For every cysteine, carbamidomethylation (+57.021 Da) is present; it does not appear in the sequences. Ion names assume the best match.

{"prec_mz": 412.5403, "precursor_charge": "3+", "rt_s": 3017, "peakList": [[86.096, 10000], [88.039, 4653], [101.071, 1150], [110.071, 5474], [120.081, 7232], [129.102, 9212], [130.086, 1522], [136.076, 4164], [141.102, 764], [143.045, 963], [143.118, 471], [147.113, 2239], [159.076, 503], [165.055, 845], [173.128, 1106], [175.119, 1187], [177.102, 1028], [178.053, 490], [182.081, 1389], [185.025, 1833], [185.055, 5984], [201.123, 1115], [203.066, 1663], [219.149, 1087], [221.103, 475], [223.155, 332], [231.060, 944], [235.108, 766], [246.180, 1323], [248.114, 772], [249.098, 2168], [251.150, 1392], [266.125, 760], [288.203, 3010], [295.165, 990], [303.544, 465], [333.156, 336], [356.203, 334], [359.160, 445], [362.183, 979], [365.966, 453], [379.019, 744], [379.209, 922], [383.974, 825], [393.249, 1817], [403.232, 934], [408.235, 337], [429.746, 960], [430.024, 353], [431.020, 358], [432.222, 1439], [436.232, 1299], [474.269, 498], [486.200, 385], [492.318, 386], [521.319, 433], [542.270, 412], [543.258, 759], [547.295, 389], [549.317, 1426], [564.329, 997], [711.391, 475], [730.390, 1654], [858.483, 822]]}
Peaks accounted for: y1 +Y 182.081; y2 +L 295.165; y3 +H 432.222; y6 +GLQ 730.390; y7 +K 858.483; y7++ 429.746; b2 +DD 231.060; y4-H2O 542.270; y4-NH3 543.258; a1 88.039; a2 203.066; HL-CO internal 223.155; HL internal 251.150; QH internal 266.125; LQH internal 379.209; GLQH internal 436.232; immonium L/I 86.096; immonium Q 101.071; immonium H 110.071; immonium F 120.081; immonium Y 136.076
Peptide: DDFKGLQHLY
Confidence in the match: highly likely
Mods: none; Formula: C57H82N14O17; Intensity explained: 48%; Bond coverage: 6 of 9; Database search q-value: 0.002; Observed mass: 1234.599 Da

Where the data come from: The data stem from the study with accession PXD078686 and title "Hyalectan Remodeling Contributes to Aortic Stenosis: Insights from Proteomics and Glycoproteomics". The analysed material came from Homo sapiens. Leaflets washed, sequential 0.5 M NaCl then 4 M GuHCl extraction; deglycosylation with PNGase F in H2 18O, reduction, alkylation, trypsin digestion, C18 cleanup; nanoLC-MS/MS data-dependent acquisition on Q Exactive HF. Experimental condition: material: aortic valve leaflet; extract: 4 M guanidine hydrochloride extract (core matrisome), deglycosylated. The digest was prepared with trypsin. The measurements used Q Exactive HF as the mass spectrometer and HCD for fragmentation.